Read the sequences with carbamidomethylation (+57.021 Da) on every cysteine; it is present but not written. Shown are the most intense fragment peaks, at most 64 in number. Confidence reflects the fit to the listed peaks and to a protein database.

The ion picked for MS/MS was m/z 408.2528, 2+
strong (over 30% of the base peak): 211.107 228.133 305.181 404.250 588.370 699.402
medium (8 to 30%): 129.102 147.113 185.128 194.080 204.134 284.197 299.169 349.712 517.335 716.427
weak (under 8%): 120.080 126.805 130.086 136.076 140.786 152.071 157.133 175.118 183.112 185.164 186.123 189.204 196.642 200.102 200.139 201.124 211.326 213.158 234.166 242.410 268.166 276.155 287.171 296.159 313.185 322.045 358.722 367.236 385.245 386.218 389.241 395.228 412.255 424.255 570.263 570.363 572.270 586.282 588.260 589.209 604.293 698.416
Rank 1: VQAIVTGK
Conf.: high, 99%
PTMs: none
Molecular formula: C36H66N10O11
Calculated monoisotopic mass: 814.4913 Da
Mass error: -0.3 ppm
Explained intensity: 87%
Termini: one end was not made by the enzyme
Order not shown by the fragments: none
Peaks accounted for: 129.10: y1-H2O; 130.09: y1-NH3; 147.11: y1; 157.13: internal-AI-CO; 183.11: internal-VT-H2O; 185.13: internal-AI; 185.16: internal-IV-CO; 186.12: y2-H2O; 200.10: internal-QA; 200.14: a2; 201.12: internal-VT; 204.13: y2; 211.11: b2-NH3; 213.16: internal-IV; 228.13: b2; 284.20: internal-AIV; 287.17: y3-H2O; 299.17: b3; 305.18: y3; 313.19: internal-QAI; 349.71: y7-H2O^2+; 358.72: y7^2+; 385.25: internal-AIVT; 395.23: b4-NH3; 404.25: y4; 412.26: b4; 517.34: y5; 570.36: y6-H2O; 588.37: y6; 698.42: y7-H2O; 699.40: y7-NH3; 716.43: y7

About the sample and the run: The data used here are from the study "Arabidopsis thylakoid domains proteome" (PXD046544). Species of origin: Arabidopsis thaliana. Recorded for this sample: strain: Col-0; genotype: wild type; material: thylakoid grana fraction. Proteins were subjected to digestion with trypsin. Acquisition: HCD on Q Exactive.